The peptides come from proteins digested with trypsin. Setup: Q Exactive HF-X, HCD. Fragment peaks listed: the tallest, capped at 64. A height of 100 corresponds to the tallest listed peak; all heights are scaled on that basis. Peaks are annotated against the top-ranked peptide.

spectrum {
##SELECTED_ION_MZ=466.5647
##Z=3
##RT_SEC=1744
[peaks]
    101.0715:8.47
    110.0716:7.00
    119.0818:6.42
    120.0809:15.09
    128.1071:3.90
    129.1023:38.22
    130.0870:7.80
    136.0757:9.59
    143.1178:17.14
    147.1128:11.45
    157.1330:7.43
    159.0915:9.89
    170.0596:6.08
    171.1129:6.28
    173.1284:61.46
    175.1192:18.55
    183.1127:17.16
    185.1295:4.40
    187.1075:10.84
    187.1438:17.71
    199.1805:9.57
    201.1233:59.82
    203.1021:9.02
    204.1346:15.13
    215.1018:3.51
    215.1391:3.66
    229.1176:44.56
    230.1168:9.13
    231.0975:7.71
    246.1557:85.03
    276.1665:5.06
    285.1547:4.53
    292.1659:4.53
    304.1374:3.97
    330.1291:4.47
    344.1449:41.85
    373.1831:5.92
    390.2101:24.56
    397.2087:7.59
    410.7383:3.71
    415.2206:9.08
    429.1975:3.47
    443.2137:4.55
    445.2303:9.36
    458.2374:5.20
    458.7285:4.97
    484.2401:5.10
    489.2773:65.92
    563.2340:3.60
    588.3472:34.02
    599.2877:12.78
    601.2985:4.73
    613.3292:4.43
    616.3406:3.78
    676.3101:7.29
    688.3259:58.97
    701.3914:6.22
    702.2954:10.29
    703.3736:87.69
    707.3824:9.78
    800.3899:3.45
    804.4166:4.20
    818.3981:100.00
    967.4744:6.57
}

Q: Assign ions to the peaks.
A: a2 at 173.1284, b2 at 201.1233, y1-H2O at 129.1023, b2-H2O at 183.1127, y2 at 204.1346, y10^2 at 599.2877, y1 at 147.1128, y2-NH3 at 187.1075, Y immonium at 136.0757, y1-NH3 at 130.0870, y6 at 676.3101, y8 at 967.4744, y8^2 at 484.2401, y7 at 804.4166, y5 at 563.2340

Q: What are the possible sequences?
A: TVTEYKIDEDGK
Certainty: 0.99
Likely also present: IDDVVNTR (2+, m/z 466.25): y1 at 175.1192, b2 at 229.1176, y2 at 276.1665, b3 at 344.1449, y3 at 390.2101, b4 at 443.2137, y4 at 489.2773, y5 at 588.3472, y6 at 703.3736, y7 at 818.3981